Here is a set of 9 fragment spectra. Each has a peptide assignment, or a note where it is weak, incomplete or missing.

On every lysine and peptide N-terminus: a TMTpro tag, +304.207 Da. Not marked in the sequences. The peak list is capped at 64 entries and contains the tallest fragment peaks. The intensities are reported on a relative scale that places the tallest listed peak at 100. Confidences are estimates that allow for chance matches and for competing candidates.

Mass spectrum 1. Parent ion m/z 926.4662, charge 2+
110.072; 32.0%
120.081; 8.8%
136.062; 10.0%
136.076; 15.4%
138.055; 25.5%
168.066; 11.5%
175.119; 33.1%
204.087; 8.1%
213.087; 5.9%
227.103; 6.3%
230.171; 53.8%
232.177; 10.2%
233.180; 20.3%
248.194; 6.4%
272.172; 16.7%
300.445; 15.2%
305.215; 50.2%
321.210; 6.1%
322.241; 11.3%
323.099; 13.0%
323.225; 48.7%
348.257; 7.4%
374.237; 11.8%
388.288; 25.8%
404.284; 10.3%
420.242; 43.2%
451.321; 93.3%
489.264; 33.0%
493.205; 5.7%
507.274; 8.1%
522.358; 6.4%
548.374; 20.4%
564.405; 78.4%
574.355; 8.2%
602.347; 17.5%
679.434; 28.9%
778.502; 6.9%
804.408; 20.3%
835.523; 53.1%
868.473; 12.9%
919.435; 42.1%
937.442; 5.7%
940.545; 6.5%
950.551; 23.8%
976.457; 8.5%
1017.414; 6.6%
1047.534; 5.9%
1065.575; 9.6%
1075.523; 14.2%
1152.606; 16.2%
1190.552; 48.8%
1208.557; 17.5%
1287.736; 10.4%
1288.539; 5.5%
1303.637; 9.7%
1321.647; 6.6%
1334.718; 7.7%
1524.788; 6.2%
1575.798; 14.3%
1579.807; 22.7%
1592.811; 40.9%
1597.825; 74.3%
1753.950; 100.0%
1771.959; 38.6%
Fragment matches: cleaved tag = 305.215, b1 = 420.242, y1 = 451.321, b2-H3PO4 = 489.264, y2 = 564.405, b3-H3PO4 = 602.347, y3 = 679.434, y4 = 778.502, b5-H3PO4 = 804.408, y5 = 835.523, b6-H3PO4 = 919.435, y6 = 950.551, b7-H3PO4 = 976.457, b6 = 1017.414, y7 = 1065.575, b8-H3PO4 = 1075.523, y8 = 1152.606, b9-H3PO4 = 1190.552, b9 = 1288.539, b10-H3PO4 = 1303.637, y10-H3PO4 = 1334.718
Assignment: DS(ph)LSDDGVDLK
Probability correct: 75%
Not ruled out: DSLS(ph)DDGVDLK, probability 25%
Precursor neutral mass: 1850.918 Da

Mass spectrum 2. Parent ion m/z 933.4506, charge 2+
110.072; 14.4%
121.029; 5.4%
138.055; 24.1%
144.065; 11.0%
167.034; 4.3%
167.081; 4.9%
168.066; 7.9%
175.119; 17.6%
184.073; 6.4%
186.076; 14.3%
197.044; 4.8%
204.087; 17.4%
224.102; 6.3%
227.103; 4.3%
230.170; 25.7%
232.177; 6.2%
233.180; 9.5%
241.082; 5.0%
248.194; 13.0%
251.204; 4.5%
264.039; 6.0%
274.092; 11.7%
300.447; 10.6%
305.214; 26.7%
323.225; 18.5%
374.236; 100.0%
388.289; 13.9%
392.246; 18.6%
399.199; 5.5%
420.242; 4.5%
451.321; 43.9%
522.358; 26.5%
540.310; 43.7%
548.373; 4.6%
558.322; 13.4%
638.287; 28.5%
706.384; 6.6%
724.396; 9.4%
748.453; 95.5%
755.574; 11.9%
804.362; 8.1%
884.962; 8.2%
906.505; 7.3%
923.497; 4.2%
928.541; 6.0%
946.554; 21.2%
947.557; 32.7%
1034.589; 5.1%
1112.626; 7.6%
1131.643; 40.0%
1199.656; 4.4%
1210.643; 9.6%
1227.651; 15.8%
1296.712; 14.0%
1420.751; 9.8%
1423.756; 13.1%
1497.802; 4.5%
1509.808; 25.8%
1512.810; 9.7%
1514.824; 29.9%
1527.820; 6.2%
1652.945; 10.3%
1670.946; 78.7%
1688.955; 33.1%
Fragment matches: cleaved tag = 305.214, y1 = 451.321, y2 = 522.358, b3-H3PO4 = 558.322, b3-H2O = 638.287, y4 = 748.453, y6-H2O = 928.541, y6 = 946.554, y8-H3PO4 = 1112.626, y9-H3PO4 = 1199.656, y10-H3PO4 = 1296.712
Assignment: S(ph)PSPS(ph)PTPEAK
Probability correct: 95%
Calculated mass: 1864.8870 Da; Explained intensity: 26%; Precursor neutral mass: 1864.887 Da

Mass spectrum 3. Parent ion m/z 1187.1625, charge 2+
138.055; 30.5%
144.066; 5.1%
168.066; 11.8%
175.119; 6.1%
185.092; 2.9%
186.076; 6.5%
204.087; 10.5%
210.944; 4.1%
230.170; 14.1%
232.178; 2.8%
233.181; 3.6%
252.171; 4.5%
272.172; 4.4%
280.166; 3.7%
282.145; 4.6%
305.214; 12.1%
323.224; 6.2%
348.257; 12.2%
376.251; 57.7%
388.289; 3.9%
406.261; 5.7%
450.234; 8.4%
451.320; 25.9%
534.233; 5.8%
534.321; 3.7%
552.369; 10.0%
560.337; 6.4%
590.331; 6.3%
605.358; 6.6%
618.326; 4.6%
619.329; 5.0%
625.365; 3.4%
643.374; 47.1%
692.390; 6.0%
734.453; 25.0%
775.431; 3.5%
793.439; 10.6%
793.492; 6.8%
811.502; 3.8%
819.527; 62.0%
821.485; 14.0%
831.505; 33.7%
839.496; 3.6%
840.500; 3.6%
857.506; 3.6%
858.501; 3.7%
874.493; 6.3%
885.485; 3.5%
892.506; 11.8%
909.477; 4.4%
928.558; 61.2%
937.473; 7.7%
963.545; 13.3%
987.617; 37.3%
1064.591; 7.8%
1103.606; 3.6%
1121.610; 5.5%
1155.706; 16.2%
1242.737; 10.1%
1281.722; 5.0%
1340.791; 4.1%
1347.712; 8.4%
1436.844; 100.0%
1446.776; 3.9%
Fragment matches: internal PS = 185.092, internal PPS = 282.145, cleaved tag = 305.214, a1 = 348.257, b1 = 376.251, internal PPSPA = 450.234, y1 = 451.320, y2 = 552.369, b3 = 560.337, b4-H3PO4 = 643.374, y5 = 819.527, b6-H3PO4 = 839.496, b6-H3PO4 13C = 840.500, y15-H3PO4++ = 858.501, a6 = 909.477, b6 = 937.473, y7 = 987.617, y9 = 1155.706, y10 = 1242.737, y12 = 1436.844
Assignment: APST(ph)PVPPSPAPAPGLTK
Probability correct: 99%
Calculated mass: 2372.3002 Da; Explained intensity: 52%; Precursor neutral mass: 2372.310 Da

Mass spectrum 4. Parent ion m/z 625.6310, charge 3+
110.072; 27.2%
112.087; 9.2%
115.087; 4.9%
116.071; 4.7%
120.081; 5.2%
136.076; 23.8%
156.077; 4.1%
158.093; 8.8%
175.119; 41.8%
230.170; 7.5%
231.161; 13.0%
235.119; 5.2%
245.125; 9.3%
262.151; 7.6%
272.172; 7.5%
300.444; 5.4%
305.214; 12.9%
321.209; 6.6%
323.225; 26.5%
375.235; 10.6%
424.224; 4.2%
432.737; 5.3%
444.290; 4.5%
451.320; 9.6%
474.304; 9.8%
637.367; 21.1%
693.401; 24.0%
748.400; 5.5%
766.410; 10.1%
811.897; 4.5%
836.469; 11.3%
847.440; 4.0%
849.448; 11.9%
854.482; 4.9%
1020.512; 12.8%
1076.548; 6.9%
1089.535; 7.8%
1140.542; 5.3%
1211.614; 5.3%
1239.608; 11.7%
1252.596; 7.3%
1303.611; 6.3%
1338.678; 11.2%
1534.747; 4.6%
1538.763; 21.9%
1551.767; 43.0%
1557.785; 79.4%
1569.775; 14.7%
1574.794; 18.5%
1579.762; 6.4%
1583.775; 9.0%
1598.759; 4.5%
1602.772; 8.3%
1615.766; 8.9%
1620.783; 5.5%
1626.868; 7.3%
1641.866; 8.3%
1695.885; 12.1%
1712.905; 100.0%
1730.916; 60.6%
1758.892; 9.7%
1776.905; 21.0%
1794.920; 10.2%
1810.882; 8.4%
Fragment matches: imm(R-NH3) = 112.087, imm(Y) = 136.076, y1-NH3 = 158.093, y1 = 175.119, b1++ = 231.161, y2-NH3 = 245.125, y2 = 262.151, cleaved tag = 305.214, y3 = 375.235, b5-H3PO4++ = 432.737, y4 = 474.304, y5 = 637.367, b3-H3PO4 = 693.401, y6-H2O = 748.400, y6 = 766.410, y7-CH4SO = 849.448, y9-CH4SO = 1020.512, b7-H3PO4 = 1140.542, b8-H3PO4 = 1303.611
Assignment: RYS(ph)GNM(ox)EYVISR
Probability correct: 99%
Calculated mass: 1873.8718 Da; Explained intensity: 27%; Precursor neutral mass: 1873.871 Da

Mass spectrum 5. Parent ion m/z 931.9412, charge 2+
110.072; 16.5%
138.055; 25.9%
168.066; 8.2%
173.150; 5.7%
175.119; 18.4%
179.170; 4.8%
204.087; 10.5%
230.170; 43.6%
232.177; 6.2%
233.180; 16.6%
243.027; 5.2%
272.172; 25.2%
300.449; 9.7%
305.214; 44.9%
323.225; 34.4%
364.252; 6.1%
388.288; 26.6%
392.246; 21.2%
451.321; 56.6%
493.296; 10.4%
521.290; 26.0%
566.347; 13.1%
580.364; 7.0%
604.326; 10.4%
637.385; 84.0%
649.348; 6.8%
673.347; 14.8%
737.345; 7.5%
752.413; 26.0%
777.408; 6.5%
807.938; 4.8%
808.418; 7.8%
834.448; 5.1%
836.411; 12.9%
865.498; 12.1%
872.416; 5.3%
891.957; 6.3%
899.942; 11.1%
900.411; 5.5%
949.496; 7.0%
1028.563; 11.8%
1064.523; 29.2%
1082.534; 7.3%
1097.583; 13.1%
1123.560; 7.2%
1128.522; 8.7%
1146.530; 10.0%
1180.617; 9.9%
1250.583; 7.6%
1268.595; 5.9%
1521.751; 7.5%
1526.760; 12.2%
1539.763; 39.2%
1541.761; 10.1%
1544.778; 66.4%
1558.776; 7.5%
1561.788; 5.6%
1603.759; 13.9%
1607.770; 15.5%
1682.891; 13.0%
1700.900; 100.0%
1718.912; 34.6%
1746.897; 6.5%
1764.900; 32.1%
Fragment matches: cleaved tag = 305.214, a1 = 364.252, b1 = 392.246, y1 = 451.321, a2 = 493.296, b2 = 521.290, y2 = 580.364, b3-CH4SO = 604.326, y3 = 637.385, b4-H3PO4 = 737.345, y4 = 752.413, y5 = 865.498, p-CH4SO++ = 899.942, b5-H3PO4 = 900.411, y6 = 1028.563, y7-H3PO4 = 1097.583, b7-H3PO4 = 1128.522
Assignment: SEM(ox)S(ph)YIDGEK
Probability correct: 99%
Calculated mass: 1861.8666 Da; Explained intensity: 31%; Precursor neutral mass: 1861.868 Da

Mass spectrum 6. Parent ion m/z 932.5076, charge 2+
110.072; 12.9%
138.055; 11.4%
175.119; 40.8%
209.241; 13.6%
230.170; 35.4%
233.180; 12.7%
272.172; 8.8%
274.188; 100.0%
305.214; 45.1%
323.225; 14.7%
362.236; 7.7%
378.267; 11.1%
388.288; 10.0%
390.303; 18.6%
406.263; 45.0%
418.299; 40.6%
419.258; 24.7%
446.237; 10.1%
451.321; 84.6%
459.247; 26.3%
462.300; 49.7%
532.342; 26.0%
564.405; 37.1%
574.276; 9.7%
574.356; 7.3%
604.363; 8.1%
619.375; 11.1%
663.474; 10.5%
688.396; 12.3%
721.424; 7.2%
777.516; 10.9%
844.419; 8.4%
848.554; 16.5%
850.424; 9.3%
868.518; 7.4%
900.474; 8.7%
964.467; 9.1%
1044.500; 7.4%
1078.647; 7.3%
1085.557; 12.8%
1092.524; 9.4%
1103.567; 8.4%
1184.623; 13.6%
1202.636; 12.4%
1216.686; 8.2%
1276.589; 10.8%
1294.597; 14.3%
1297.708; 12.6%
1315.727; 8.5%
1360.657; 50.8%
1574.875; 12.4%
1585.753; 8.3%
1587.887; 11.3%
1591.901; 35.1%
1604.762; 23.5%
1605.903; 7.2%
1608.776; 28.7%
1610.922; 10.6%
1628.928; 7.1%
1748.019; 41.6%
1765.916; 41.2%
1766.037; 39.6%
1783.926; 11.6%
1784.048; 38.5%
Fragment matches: cleaved tag = 305.214, a1 = 390.303, b1 = 418.299, y1 = 451.321, b2 = 532.342, y2 = 564.405, b3 = 619.375, y3 = 663.474, b4-H3PO4 = 688.396, y4 = 777.516, y5 = 848.554, y7 = 1078.647, b8-H3PO4 = 1103.567, b9-H3PO4 = 1202.636, b10-H3PO4 = 1315.727
Assignment: LNSS(ph)TEANVIK
Probability correct: 95%
Calculated mass: 1863.0000 Da; Explained intensity: 27%; Precursor neutral mass: 1863.001 Da

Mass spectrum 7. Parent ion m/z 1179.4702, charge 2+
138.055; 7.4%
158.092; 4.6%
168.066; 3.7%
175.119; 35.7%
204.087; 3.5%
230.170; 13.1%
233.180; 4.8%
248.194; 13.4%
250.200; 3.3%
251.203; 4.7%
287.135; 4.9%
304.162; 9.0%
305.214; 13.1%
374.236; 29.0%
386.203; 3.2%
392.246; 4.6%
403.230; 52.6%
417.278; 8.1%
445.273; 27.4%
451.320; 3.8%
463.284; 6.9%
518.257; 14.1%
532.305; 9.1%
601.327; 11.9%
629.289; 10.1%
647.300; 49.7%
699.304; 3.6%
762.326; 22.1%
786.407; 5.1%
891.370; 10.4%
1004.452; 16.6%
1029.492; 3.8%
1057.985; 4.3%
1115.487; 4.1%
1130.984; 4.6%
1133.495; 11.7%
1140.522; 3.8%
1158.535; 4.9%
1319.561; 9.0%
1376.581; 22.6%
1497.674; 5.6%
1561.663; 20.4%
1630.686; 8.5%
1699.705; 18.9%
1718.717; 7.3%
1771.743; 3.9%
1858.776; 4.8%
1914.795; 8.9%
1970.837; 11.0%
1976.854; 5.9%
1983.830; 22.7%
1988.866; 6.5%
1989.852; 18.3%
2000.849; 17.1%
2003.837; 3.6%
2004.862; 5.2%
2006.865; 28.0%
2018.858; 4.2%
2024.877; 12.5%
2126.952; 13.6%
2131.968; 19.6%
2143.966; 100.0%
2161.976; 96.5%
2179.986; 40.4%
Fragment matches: y1-NH3 = 158.092, y1 = 175.119, y2-NH3 = 287.135, y2 = 304.162, cleaved tag = 305.214, y3-NH3 = 386.203, b1 = 392.246, y3 = 403.230, b2-H2O = 445.273, b2 = 463.284, y4 = 518.257, b3-H3PO4 = 532.305, y5-H2O = 629.289, y5 = 647.300, b4-H3PO4 = 699.304, y6 = 762.326, y7 = 891.370, y8 = 1004.452, y9-H2O = 1115.487, y9 = 1133.495, y11 = 1319.561, y12 = 1376.581, y14 = 1561.663, y15-H3PO4 = 1630.686
Assignment: SAS(ph)S(ph)GQGGEELEDEDVER
Probability correct: 98%
Calculated mass: 2356.9270 Da; Explained intensity: 39%; Precursor neutral mass: 2356.926 Da

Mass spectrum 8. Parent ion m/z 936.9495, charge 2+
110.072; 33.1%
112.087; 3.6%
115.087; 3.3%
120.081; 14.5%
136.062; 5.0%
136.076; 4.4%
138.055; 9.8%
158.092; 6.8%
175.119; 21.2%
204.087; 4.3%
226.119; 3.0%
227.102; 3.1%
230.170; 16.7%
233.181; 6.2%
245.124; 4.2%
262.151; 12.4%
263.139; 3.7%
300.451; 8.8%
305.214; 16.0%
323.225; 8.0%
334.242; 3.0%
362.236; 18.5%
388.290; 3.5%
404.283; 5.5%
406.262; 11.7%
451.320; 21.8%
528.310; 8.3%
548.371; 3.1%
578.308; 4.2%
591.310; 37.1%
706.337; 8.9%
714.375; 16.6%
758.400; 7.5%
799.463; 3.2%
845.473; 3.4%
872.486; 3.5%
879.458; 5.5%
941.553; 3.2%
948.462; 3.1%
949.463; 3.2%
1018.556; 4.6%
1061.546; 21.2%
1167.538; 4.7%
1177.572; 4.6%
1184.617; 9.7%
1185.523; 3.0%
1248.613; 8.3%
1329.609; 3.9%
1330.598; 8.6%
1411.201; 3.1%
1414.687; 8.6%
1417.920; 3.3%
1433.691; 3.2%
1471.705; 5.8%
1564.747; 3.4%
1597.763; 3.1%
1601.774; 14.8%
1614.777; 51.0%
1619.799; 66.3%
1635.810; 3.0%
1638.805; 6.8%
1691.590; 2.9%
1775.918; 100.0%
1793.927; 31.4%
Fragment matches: imm(R-NH3) = 112.087, y1-NH3 = 158.092, y1 = 175.119, y2-NH3 = 245.124, y2 = 262.151, cleaved tag = 305.214, a1 = 334.242, b1 = 362.236, b3-H3PO4 = 528.310, y5 = 591.310, y6 = 706.337, b5-H3PO4 = 714.375, y8 = 948.462, y8 13C = 949.463, y9 = 1061.546, b9-H3PO4 = 1184.617
Assignment: GPS(ph)ADLLEDLSESR
Probability correct: 99%
Calculated mass: 1871.8838 Da; Explained intensity: 26%; Precursor neutral mass: 1871.884 Da

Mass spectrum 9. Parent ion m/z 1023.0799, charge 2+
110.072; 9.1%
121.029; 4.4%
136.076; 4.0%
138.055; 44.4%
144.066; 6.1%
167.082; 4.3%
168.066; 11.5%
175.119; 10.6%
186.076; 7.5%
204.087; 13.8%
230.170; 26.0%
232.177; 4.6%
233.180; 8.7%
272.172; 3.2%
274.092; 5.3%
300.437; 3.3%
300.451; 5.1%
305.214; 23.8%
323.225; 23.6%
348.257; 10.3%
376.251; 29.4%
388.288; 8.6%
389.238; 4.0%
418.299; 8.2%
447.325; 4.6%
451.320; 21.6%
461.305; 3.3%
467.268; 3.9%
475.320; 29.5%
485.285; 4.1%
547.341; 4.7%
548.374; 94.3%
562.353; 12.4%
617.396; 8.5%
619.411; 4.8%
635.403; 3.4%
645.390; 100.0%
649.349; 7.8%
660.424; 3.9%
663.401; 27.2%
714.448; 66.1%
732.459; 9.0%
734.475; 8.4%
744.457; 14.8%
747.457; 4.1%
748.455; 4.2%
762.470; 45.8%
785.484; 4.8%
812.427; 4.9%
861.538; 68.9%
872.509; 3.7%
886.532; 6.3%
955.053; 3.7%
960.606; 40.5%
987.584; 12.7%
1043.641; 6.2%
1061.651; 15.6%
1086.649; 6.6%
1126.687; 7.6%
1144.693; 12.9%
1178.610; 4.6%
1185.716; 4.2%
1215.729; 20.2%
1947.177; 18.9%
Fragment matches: cleaved tag = 305.214, a1 = 348.257, b1 = 376.251, a2 = 447.325, y1 = 451.320, b2 = 475.320, y2 = 548.374, b3 = 562.353, y3-H3PO4 = 617.396, a4 = 635.403, b4-H2O = 645.390, b4 = 663.401, y4-H3PO4 = 714.448, a5 = 734.475, b5-H2O = 744.457, b5 = 762.470, y5-H3PO4 = 785.484, y4 = 812.427, b6 = 861.538, y6-H3PO4 = 886.532, b7 = 960.606, y7-H3PO4 = 987.584, b8-H2O = 1043.641, b8 = 1061.651, y8-H3PO4 = 1086.649, b9-H2O = 1144.693, y9-H3PO4 = 1185.716, b10-H2O = 1215.729
Assignment: AVSTVVVTTAPS(ph)PK
Probability correct: 98%
Calculated mass: 2044.1467 Da; Explained intensity: 70%; Precursor neutral mass: 2044.145 Da

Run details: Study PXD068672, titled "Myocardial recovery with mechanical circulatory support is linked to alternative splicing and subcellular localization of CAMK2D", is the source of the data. Material from Homo sapiens was analysed. The study looks for molecular signatures of myocardial recovery after left ventricular assist device (LVAD) support in heart failure. Paired pre- and post-LVAD left ventricular samples from responders and non-responders, plus non-failing control hearts, were profiled by TMTpro quantitative proteomics and phosphoproteomics. Protease used: trypsin. Instrument: Q Exactive HF-X. Fragments with a clear isotope pattern were recalculated as singly charged ions.